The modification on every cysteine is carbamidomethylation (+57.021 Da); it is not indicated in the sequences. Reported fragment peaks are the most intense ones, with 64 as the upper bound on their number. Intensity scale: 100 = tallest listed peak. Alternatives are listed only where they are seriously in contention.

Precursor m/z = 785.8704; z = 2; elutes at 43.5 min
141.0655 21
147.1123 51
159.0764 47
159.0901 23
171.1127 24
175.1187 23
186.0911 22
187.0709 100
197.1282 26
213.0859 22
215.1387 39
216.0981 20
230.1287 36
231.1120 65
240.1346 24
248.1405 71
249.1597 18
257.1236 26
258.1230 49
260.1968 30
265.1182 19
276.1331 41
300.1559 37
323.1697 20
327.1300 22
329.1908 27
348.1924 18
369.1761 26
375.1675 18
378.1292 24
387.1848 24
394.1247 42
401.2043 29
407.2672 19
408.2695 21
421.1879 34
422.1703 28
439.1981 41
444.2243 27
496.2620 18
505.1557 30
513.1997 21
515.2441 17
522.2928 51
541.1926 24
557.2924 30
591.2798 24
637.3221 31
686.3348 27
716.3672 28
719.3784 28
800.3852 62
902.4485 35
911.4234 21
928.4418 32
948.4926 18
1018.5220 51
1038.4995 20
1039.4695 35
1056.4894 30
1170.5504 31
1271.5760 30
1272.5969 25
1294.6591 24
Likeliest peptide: GEITNQQYDDFIK
Certainty: confident, 99%
Modifications: none; Precursor error: -3.1 ppm; Intensity explained: 38%; Bond coverage: 11 of 12; Source protein: 5-methyltetrahydropteroyltriglutamate--homocysteine S-methyltransferase (MMYC01_210175, A0A175VRB1); Species: Madurella mycetomatis; Precursor neutral mass: 1569.726 Da
Annotation: {"147.1123": "y1", "159.0764": "a2", "187.0709": "b2", "260.1968": "y2", "300.1559": "b3", "378.1292": "int. DDF", "394.1247": "int. YDD", "401.2043": "b4", "407.2672": "y3", "515.2441": "b5", "522.2928": "y4", "541.1926": "int. YDDF", "637.3221": "y5", "800.3852": "y6", "911.4234": "y7-NH3", "928.4418": "y7", "1038.4995": "y8-H2O", "1039.4695": "y8-NH3", "1056.4894": "y8", "1170.5504": "y9", "1271.5760": "y10"}

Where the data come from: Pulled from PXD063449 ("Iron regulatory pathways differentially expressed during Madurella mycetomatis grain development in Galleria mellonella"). The sample analysed here came from Madurella mycetomatis. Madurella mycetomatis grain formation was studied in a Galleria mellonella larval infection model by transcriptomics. Recorded for this sample: strain: MM55; material: mycelia; treatment: iron limitation; time: 7 days; medium: iron-deplete yeast nitrogen base with glucose and glutamine, pH 6.5; extract: SDS lysate, FASP tryptic digest. Proteolytic enzyme: trypsin. Spectra were recorded on Q Exactive using HCD fragmentation.